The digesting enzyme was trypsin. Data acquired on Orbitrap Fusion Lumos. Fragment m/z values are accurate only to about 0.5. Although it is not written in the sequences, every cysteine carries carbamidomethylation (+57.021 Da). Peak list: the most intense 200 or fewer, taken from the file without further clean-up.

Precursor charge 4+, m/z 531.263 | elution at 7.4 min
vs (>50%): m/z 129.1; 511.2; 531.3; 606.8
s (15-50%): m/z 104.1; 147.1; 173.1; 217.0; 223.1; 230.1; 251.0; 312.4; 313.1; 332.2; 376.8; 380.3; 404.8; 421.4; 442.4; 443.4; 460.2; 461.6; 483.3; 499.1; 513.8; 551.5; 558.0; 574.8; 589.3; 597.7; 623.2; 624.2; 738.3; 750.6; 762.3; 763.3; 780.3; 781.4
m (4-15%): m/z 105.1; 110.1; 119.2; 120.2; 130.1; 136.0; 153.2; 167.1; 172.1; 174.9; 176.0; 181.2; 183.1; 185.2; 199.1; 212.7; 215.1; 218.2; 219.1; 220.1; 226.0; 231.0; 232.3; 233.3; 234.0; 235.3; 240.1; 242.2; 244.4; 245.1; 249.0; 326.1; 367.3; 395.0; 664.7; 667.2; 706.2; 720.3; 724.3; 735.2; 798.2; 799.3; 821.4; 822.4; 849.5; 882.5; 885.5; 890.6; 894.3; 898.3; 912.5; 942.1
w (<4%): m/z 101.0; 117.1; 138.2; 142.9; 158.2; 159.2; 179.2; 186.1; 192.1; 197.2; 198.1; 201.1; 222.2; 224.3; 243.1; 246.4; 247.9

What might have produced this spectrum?
MLEHLSSLPTQM[Oxidation]DYKGQK
Assignment confidence: 99%

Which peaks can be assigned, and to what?
606.8  y10^2
129.1  y1-H2O
511.2  b4
404.8  y10^3
624.2  b5
217.0  a2
104.1  M immonium
780.3  b7-H2O
147.1  y1
558.0  y9^2
332.2  y3
623.2  y5
738.3  y6
750.6  b13^2
460.2  y4
136.0  Y immonium
720.3  y6-H2O
110.1  H immonium
245.1  b2
885.5  y7